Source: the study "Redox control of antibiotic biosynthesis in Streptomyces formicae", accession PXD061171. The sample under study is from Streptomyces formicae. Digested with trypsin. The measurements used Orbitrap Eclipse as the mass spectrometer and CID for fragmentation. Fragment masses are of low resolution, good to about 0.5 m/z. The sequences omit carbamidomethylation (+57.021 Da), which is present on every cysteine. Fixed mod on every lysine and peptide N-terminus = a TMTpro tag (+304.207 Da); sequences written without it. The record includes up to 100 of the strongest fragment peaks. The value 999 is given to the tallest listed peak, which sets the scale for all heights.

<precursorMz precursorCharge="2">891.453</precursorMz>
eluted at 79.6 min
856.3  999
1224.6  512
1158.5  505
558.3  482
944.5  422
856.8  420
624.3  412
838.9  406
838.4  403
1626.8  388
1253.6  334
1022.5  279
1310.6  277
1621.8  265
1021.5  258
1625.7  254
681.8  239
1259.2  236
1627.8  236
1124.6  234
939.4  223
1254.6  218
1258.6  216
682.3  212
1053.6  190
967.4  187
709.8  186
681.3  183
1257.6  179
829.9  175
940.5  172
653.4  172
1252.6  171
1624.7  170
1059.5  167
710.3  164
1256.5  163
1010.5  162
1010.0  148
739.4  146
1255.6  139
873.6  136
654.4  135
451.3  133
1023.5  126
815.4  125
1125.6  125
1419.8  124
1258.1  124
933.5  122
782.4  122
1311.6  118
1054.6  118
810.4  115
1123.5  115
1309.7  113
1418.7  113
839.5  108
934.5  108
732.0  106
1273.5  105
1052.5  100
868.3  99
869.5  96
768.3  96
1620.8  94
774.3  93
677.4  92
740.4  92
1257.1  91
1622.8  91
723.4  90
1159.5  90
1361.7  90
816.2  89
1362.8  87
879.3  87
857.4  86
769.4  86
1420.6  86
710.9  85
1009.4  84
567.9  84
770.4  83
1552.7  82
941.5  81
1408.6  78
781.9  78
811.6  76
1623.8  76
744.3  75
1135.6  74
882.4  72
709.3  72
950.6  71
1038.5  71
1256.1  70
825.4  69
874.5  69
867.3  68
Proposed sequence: GFDVDEAADALAGAR
Chance of being right: 0.99
Also possible: nothing close
Mods: only the fixed ones
Chemical formula: C70[13C]7H121N19[15N]2O27
Monoisotopic mass: 1780.8916 Da
Matched intensity: 27%
Backbone bonds with an ion: 9 of 14
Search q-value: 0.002
Taxon: Streptomyces formicae
Labelled peaks: 1224.6 b9; 1158.5 y12; 558.3 y6; 944.5 y10; 624.3 b3; 838.4 b5; 939.4 a6; 967.4 b6; 1059.5 y11; 1256.5 y13-NH3; 1010.5 a7; 815.4 y9; 810.4 a5; 1273.5 y13; 723.4 b4; 1159.5 y12 isotope; 1420.6 y14; 1408.6 b11; 744.3 y8; 882.4 p-H2O 2+; 1038.5 b7